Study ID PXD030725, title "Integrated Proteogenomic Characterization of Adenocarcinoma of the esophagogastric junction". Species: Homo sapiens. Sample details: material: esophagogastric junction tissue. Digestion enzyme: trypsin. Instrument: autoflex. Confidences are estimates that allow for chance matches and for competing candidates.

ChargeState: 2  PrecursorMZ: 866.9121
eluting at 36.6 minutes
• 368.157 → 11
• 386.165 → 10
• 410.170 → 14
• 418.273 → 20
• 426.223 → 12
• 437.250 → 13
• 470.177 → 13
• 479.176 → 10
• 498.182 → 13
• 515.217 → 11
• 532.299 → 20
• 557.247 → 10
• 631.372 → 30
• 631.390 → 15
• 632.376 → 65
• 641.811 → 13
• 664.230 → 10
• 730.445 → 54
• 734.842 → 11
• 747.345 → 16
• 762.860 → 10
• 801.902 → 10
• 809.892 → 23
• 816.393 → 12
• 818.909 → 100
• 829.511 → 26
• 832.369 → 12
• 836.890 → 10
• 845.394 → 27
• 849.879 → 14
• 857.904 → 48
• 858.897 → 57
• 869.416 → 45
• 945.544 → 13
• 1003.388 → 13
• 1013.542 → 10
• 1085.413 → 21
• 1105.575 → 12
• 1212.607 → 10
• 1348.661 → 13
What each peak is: 730.445 is y7, 857.904 is parent-H2O^2, 631.372 is y6, 829.511 is y8, 1085.413 is b10-NH3, 532.299 is y5, 418.273 is y4, 498.182 is b5-NH3, 1003.388 is b9, 515.217 is b5, 368.157 is b4-H2O, 386.165 is b4
Top hit: [Delta:H(2)C(2)]-QSSGENC[Carbamidomethyl]DVVVNTLGK
Confidence: weak, 40%
Observed mass: 1731.810 Da